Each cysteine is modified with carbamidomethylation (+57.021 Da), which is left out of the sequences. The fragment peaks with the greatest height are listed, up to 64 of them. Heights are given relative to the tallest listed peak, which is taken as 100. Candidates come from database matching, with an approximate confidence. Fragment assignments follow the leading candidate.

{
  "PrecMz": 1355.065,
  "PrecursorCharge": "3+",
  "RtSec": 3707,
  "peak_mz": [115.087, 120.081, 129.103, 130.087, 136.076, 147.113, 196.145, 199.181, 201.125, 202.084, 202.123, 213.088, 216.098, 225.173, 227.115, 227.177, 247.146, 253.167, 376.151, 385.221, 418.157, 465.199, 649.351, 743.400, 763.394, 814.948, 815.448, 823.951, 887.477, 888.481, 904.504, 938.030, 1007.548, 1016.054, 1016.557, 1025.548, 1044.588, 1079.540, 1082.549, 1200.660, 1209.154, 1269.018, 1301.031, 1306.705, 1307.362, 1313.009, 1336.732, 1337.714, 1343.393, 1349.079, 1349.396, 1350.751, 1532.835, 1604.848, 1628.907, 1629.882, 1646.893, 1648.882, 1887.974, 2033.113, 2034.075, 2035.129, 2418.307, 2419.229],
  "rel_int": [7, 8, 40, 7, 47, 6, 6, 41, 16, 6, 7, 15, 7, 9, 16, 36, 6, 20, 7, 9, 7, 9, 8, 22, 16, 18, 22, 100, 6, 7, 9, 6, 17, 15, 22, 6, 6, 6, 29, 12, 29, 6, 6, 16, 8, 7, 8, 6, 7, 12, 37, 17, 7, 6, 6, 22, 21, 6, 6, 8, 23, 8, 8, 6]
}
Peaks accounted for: 147.113 [y1], 649.351 [y6], 763.394 [y7], 1082.549 [y10], 2033.113 [y18], 1209.154 [y21 2+], 227.177 [b2], 743.400 [b7], 1646.893 [b14], 823.951 [b14 2+], 1016.054 [b17 2+], 129.103 [y1-H2O], 130.087 [y1-NH3], 1628.907 [b14-H2O], 1629.882 [b14-NH3], 814.948 [b14-H2O 2+], 815.448 [b14-NH3 2+], 1007.548 [b17-NH3 2+], 1336.732 [b23-H2O 2+], 199.181 [a2], 1349.079 [precursor-H2O 3+], 1349.396 [precursor-NH3 3+], 201.125 [internal VT], 202.084 [internal SN], 216.098 [internal SQ], 385.221 [internal DLR], 418.157 [internal TSND], 136.076 [imm. Y], 1016.557 [b17 2+ M+1]
Leading candidate: ILVTSNDSRIRLYDLRDLSLSMKYKGYVNSSSQIK
Est. probability: 0.60
Neutral mass: 4062.173 Da

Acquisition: Sample from Homo sapiens. Protein cleavage by trypsin. How were the ions fragmented? By HCD.